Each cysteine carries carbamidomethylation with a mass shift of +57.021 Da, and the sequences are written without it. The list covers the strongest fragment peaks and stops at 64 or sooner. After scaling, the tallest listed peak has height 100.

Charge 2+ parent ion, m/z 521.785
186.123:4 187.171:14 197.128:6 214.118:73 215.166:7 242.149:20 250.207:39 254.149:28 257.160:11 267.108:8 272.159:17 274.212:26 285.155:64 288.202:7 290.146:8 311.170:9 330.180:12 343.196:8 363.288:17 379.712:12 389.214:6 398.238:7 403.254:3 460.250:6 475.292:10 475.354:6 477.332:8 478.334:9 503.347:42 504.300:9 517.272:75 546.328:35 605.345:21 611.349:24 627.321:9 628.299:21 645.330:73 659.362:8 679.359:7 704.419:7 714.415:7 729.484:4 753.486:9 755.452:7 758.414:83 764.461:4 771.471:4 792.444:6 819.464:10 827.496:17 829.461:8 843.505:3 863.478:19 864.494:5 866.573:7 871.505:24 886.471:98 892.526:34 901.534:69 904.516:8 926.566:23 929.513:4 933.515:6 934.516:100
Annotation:
186.123,a2
214.118,b2
242.149,int. LQ
257.160,a3
285.155,b3
290.146,y2
379.712,y7++
389.214,y3
398.238,b4
460.250,y4
517.272,y5
627.321,y6-H2O
628.299,y6-NH3
645.330,y6
758.414,y7
886.471,y9
Sequence: [Carbamyl]-IGALQGAVDR
Assignment confidence: 99%
Monoisotopic mass: 1041.5567 Da; Matched intensity: 43%; Protein match: Conserved oligomeric Golgi complex subunit 5 (COG5, Q9UP83); Neutral mass: 1041.555 Da

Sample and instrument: The sample under study is from Homo sapiens. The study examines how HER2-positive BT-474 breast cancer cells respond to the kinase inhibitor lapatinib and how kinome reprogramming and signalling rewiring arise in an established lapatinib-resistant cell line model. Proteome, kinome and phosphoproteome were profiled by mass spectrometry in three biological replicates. Experimental condition: strain: BT-474; material: cultured breast cancer cells; extract: full proteome, hydrophilic strong anion exchange fractionation; fraction: 5. Proteins were proteolysed with trypsin. Which fragmentation method? HCD.